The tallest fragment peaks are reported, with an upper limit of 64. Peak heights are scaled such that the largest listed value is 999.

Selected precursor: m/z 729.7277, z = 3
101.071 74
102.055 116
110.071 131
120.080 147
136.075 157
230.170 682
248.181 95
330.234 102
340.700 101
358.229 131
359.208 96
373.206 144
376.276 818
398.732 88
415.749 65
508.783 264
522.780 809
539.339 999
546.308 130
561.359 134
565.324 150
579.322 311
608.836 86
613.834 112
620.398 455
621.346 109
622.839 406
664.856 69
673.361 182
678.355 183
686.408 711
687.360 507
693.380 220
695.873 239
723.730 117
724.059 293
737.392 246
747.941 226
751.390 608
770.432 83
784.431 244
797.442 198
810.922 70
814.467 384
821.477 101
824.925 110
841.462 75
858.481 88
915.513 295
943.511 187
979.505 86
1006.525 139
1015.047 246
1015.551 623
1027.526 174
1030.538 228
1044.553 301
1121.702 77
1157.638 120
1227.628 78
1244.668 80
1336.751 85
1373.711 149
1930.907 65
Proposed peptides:
- (tmt)-TREELGELSEQFYK(tmt)	99%
Chemical formula: C92[13C]8H157N21[15N]2O31
Calculated mass: 2186.1625 Da
Share of listed intensity explained: 65%
Bonds covered: 10 of 13
Neutral mass: 2186.161 Da
Order not fixed by the main ion series: T1-E4
Peak identities: 101.071: imm. Q; 102.055: imm. E; 120.080: imm. F; 136.075: imm. Y; 230.170: cleaved tag; 373.206: b4 2+; 376.276: y1; 522.780: b7 2+; 539.339: y2; 579.322: b8 2+; 613.834: b9-H2O 2+; 622.839: b9 2+; 678.355: b10-H2O 2+; 686.408: y3; 687.360: b10 2+; 723.730: precursor-H2O 3+; 724.059: precursor-NH3 3+; 751.390: b11 2+; 797.442: y4-NH3; 814.467: y4; 824.925: b12 2+; 841.462: b5-NH3; 858.481: b5; 915.513: b6; 943.511: y5; 1027.526: b7-NH3; 1030.538: y6; 1044.553: b7; 1157.638: b8; 1244.668: b9; 1373.711: b10
Probably co-isolated: (tmt)-QSTFPFESGK(tmt)PFK(tmt), 3+, precursor 729.75. Ions: 546.308: b3; 620.398: y3; 693.380: b4; 1121.702: y6

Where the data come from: The analysed material came from Felis catus. Experimental condition: material: kidney cortex. Protease for the digest: trypsin. Acquired on Orbitrap Fusion Lumos.